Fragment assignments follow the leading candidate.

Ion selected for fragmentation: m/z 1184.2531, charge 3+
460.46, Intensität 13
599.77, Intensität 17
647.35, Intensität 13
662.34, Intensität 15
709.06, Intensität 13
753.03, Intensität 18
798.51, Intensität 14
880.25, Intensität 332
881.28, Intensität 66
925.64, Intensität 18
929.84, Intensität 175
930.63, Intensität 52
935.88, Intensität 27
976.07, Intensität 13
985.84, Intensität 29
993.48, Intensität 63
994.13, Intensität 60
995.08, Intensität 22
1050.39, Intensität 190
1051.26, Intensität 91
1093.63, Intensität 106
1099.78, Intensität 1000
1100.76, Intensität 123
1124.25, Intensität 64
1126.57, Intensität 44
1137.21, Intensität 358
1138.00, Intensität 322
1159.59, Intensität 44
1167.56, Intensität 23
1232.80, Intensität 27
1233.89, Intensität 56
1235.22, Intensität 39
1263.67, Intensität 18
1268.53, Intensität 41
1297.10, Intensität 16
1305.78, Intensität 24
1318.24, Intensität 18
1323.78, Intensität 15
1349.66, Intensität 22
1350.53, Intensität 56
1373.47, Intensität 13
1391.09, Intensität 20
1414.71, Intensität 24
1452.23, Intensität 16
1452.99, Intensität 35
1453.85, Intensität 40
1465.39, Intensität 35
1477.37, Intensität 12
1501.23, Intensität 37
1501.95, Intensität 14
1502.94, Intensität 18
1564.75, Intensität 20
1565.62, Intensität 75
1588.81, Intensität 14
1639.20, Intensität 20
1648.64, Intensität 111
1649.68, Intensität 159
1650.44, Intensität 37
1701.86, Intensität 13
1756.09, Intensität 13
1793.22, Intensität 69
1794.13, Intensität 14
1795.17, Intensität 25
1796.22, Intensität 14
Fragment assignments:
* 880.25 = y16(2+)
* 929.84 = y17(2+) +V
* 993.48 = y18(2+) +Q
* 1050.39 = y19(2+) +I
* 1232.80 = y22(2+) +FAF
* 1349.66 = y24(2+) +YA
* 1648.64 = y30(2+)
* 1137.21 = y31(3+) +L
* 1305.78 = b12
* 1565.62 = b14 +FI
* 1093.63 = y30-18(3+) or y30-17(3+)
First choice: [Carbamyl]-VLPAQATEYAFAFIQVPQDDDARTDAVDSVVR
Est. probability: 0.35
Neutral mass: 3549.737 Da

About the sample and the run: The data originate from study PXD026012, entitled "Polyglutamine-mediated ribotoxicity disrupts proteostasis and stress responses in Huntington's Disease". Organisms in this study: Homo sapiens and Mus musculus. Sample conditions: method: CID, ion trap MS/MS peak list (MaxQuant). The sample was digested using trypsin. MS2 resolution: low (0.5 m/z tolerance).